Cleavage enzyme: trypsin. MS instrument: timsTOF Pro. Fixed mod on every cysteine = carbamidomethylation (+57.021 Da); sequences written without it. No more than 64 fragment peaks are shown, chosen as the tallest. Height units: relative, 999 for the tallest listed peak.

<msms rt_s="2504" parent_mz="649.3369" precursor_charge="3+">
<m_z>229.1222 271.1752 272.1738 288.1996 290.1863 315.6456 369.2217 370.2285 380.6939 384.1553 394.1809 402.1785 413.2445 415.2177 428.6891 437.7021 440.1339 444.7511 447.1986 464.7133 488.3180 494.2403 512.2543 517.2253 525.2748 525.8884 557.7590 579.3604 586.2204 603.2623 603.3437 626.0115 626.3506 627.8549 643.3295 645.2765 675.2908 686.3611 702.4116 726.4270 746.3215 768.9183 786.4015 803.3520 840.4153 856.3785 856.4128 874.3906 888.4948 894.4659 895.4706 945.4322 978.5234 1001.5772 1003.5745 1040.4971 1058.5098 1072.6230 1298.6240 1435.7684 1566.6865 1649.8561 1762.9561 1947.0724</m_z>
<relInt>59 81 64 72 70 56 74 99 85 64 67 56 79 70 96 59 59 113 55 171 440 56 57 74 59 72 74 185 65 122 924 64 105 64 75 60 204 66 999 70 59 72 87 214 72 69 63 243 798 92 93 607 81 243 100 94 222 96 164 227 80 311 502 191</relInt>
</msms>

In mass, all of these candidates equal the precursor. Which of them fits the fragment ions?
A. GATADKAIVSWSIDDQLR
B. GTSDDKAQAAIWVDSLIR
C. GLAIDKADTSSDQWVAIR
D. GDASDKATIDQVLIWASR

It's B: GTSDDKAQAAIWVDSLIR. b and y ions matched: 1 for A, 16 for B, 1 for C and 2 for D.

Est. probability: 99%
Peak identities:
* 271.1752 = y2-NH3
* 288.1996 = y2
* 402.1785 = b8++
* 415.2177 = int VDSL
* 428.6891 = b9-H2O++
* 437.7021 = b9++
* 444.7511 = y7++
* 488.3180 = y4
* 603.3437 = y5
* 627.8549 = y11-NH3++
* 643.3295 = precursor-H2O+++
* 675.2908 = b7
* 702.4116 = y6
* 803.3520 = b8
* 856.3785 = b9-H2O
* 874.3906 = b9
* 888.4948 = y7
* 894.4659 = y16++
* 945.4322 = b10
* 1001.5772 = y8
* 1040.4971 = b11-H2O
* 1058.5098 = b11
* 1072.6230 = y9
Probably co-isolated: ALLDVLDTKHDFPLPPR (3+), giving y2 272.1738, y3 369.2217, y5 579.3604, y6 726.4270, y12 1435.7684, y14 1649.8561, y15 1762.9561